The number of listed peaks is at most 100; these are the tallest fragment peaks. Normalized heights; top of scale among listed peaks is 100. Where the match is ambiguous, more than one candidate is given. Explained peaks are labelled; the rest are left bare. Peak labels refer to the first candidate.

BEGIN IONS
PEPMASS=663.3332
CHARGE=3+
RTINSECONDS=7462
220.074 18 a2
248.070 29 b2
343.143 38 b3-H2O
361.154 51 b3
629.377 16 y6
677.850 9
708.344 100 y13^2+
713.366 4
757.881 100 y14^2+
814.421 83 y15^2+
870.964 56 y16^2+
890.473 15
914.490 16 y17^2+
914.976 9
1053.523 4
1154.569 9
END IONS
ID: C(cam)SLLVGEREAEDVQAVGR [fairly confident]
Precursor error: -0.8 ppm; Matched intensity: 91%; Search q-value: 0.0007; Taxon: Pseudomonas putida

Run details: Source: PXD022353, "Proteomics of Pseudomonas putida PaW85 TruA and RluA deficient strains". This one is from Pseudomonas putida KT2440. Conditions of this sample: strain: PaW85 (KT2440 isogenic); material: whole cells; genotype: truA deletion; medium: M9 glucose + casamino acids; time: mid-log phase. Digestion protease: trypsin. Instrument | LTQ Orbitrap XL.